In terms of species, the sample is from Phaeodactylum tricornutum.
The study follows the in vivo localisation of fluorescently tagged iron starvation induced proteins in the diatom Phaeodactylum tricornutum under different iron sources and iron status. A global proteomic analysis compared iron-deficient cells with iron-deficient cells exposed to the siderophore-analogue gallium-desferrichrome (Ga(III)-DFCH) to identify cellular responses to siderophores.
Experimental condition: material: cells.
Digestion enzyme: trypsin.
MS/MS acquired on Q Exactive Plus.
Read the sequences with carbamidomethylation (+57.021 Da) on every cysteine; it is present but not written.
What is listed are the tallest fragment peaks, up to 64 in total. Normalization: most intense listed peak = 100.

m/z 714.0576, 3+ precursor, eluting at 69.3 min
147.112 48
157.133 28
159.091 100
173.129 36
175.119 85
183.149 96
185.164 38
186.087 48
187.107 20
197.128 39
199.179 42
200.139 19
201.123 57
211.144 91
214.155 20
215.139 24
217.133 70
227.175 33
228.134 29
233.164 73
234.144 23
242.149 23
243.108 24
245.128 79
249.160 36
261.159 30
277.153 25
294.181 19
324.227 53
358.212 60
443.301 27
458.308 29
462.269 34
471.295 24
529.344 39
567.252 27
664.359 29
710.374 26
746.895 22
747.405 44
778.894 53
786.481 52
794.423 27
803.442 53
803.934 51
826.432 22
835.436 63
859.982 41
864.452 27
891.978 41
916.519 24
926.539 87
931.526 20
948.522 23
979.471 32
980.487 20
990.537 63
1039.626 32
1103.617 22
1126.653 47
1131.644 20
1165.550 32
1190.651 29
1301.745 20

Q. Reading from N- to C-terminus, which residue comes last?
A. R (arginine).

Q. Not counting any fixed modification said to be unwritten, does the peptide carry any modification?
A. Modified: yes (oxidation on M13).

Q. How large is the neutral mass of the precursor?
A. (m/z − 1.00728) × 3 = 2139.151 Da.

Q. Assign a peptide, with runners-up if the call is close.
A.
- FPLILGGDHSIGM(ox)GSLAGILR, probability 99%

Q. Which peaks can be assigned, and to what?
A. y1 at 175.119, a2 at 217.133, internal-LGG at 228.134, internal-LAG at 242.149, b2 at 245.128, internal-PLI at 324.227, b3 at 358.212, a4 at 443.301, y4 at 458.308, b4 at 471.295, y5 at 529.344, y13++ at 664.359, y16-CH4SO++ at 746.895, y16++ at 778.894, y8 at 786.481, y17-CH4SO++ at 803.442, y17-H2O++ at 826.432, y17++ at 835.436, y18-CH4SO++ at 859.982, y18++ at 891.978, y19-CH4SO++ at 916.519, y10-CH4SO at 926.539, y19++ at 948.522, y10 at 990.537, y11-CH4SO at 1039.626, y11 at 1103.617, y12-CH4SO at 1126.653, y12 at 1190.651

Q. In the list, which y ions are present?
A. y1, y4, y5, y8, y10, y11, y12, y13, y16, y17, y18 and y19.

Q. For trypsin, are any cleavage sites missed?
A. The peptide contains none.